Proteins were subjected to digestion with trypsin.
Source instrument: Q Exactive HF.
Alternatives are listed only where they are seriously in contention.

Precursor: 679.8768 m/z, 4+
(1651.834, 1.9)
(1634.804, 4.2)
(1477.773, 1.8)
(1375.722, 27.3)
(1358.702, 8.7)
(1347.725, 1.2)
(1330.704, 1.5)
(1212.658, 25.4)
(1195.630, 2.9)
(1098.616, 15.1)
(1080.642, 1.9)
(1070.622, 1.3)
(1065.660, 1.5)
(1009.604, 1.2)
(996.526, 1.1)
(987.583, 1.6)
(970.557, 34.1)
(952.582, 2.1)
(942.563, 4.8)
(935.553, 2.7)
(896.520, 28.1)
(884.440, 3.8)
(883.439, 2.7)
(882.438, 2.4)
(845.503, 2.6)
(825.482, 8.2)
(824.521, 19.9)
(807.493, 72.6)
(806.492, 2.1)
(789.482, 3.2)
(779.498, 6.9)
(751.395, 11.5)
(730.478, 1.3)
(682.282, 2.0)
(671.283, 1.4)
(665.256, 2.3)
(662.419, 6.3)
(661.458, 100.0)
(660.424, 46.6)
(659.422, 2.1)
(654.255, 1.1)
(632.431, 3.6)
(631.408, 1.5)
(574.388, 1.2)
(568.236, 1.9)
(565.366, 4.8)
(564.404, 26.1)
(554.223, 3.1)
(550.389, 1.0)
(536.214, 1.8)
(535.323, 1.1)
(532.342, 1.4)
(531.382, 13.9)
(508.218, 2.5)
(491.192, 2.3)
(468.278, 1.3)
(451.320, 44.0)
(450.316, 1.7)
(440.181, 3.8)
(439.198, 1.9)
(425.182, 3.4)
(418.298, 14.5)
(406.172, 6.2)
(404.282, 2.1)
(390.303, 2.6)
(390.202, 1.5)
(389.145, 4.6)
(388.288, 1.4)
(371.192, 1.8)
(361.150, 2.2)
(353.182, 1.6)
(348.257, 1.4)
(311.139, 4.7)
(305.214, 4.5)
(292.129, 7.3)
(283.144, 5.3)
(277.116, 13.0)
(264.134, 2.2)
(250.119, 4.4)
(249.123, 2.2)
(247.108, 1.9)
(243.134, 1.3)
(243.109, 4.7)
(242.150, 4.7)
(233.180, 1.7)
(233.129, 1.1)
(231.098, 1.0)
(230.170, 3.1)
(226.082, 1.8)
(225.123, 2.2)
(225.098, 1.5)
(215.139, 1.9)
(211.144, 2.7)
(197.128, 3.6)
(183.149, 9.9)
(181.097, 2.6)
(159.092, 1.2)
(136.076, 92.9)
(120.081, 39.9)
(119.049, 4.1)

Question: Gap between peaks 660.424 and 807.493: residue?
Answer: The match is phenylalanine (F): gap 147.069, residue mass 147.068.

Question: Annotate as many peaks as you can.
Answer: 451.320 y1 +K(tmtpro) | 564.404 y2 +L | 661.458 y3 +P | 824.521 y4 +Y | 952.582 y5 +Q | 1065.660 y6 +I | 418.298 b1 +(tmtpro)-L | 531.382 b2 +L | 660.424 b3 +E | 807.493 b4 +F | 970.557 b5 +Y | 1098.616 b6 +Q | 1212.658 b7 +N | 1375.722 b8 +Y | 1651.834 b10 +FE | 935.553 y5-17 | 468.278 y5-17(2+) | 789.482 b4-18 | 1195.630 b7-17 | 1358.702 b8-17 | 1634.804 b10-17 | 390.303 a1 | 632.431 a3 | 779.498 a4 | 942.563 a5 | 1070.622 a6 | 1347.725 a8 | 183.149 int PL-28 | 211.144 int PL | 215.139 int LE-28 | 225.123 int LE-18 | 242.150 int IQ | 243.109 int QN | 243.134 int LE | 249.123 int EF-28 | 264.134 int YQ-28 | 277.116 int EF | 283.144 int FY-28 | 292.129 int YQ | 311.139 int FY | 353.182 int EIQ-18 | 371.192 int EIQ | 390.202 int LEF | 406.172 int YQN | 425.182 int NYF | 439.198 int FYQ | 440.181 int EFY | 554.223 int NYFE | 568.236 int EFYQ | 120.081 immonium F | 136.076 immonium Y | 305.214 whole tag

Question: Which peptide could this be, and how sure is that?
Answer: (tmtpro)-LLEFYQNYFEIQYPLK(tmtpro)
Posterior probability: 0.99

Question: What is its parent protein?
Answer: Leucyl-cystinyl aminopeptidase (Lnpep, P97629), residues 400 to 415.

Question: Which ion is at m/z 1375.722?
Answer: The peak at m/z 1375.722 comes from b8, that is, the first 8 residues (LLEFYQNY), charge 1+.